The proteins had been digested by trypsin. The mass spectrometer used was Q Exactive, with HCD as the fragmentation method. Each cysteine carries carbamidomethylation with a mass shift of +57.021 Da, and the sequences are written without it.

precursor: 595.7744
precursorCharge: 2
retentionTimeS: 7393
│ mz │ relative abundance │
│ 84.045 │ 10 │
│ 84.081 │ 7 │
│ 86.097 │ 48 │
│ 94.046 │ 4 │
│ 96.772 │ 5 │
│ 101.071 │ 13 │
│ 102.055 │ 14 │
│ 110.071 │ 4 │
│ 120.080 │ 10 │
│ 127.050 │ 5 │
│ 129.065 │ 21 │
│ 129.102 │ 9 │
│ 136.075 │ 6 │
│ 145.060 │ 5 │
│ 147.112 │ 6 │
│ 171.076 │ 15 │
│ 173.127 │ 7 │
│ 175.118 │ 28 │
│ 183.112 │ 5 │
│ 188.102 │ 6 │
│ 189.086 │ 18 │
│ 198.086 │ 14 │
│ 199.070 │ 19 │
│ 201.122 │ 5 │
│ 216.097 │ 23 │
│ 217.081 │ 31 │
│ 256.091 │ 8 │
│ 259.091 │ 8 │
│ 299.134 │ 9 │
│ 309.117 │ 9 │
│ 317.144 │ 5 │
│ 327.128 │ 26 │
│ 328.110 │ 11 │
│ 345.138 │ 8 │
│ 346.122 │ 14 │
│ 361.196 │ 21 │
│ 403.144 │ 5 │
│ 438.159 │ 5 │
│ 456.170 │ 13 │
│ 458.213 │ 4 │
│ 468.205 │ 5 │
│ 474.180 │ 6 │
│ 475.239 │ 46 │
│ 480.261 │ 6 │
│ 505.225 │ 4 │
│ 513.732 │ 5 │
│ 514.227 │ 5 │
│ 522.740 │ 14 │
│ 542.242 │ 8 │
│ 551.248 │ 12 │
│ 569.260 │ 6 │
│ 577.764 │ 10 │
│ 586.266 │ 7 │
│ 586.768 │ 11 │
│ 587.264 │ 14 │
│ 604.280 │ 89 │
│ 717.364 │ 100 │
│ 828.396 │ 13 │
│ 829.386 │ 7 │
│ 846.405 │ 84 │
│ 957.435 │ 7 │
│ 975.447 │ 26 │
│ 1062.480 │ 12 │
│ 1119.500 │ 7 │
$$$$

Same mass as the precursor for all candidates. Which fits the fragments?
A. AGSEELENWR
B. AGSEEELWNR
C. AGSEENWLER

It's A: AGSEELENWR.

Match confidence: secure
Ion assignments:
175.118: y1
361.196: y2
475.239: y3
604.280: y4
717.364: y5
846.405: y6
975.447: y7
1062.480: y8
1119.500: y9
129.065: b2
216.097: b3
345.138: b4
474.180: b5
587.264: b6
458.213: y3-NH3
586.266: y4-H2O
828.396: y6-H2O
829.386: y6-NH3
957.435: y7-H2O
522.740: y8-H2O++
551.248: y9-H2O++
198.086: b3-H2O
327.128: b4-H2O
456.170: b5-H2O
101.071: a2
188.102: a3
317.144: a4
586.768: p-H2O++
127.050: internal-GS-H2O
145.060: internal-GS
189.086: internal-SE-CO
199.070: internal-SE-H2O
217.081: internal-SE
259.091: internal-EE
328.110: internal-SEE-H2O
346.122: internal-SEE
403.144: internal-GSEE
84.045: Imm-E-H2O
86.097: Imm-L/I
102.055: Imm-E